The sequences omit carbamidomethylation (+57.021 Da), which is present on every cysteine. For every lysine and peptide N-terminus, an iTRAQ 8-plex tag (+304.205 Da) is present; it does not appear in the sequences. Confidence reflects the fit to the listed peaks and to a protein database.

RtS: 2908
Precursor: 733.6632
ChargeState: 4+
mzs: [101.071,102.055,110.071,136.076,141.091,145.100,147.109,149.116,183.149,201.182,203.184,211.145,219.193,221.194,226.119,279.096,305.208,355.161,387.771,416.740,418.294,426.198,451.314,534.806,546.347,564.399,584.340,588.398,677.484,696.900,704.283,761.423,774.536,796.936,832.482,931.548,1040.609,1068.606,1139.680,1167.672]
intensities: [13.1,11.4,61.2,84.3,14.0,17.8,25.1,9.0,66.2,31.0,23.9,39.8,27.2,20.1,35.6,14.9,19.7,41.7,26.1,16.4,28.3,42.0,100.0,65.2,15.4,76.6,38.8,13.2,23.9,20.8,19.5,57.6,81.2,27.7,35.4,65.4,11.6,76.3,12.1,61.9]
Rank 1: LQSQAVHVPQEAYDSSLPLIK
Confidence in the match: 99%
Modified residues: only the fixed ones
Molecular formula: C118[13C]14H215N33[15N]2O39
Theoretical neutral mass: 2930.6327 Da
Mass error: -3.1 ppm
Intensity explained: 85%
Observed mass: 2930.624 Da
Order not fixed by the main ion series: S3-A5, P9-Q10, Y13-L17
Peak annotations:
Q immonium 101.071
E immonium 102.055
H immonium 110.071
Y immonium 136.076
internal LP-CO 183.149
internal LP 211.145
internal PQ 226.119
internal YD 279.096
internal PQE 355.161
y4^2+ 387.771
b1 418.294
internal PQEA 426.198
y1 451.314
b7^2+ 534.806
b2 546.347
y2 564.399
b8^2+ 584.340
y3 677.484
b10^2+ 696.900
internal PQEAYD 704.283
b11^2+ 761.423
y4 774.536
b12^2+ 796.936
b5 832.482
b6 931.548
a7 1040.609
b7 1068.606
a8 1139.680
b8 1167.672

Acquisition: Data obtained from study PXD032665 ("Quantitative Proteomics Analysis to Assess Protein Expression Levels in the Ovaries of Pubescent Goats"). The sample was sourced from Capra hircus. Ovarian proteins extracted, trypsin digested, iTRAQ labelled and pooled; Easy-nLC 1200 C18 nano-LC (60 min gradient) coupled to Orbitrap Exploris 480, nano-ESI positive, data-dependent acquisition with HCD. Sample details: strain: Anhui white goat; material: ovary; itraq mix: prepubertal and pubertal ovaries. Proteins were proteolysed with trypsin.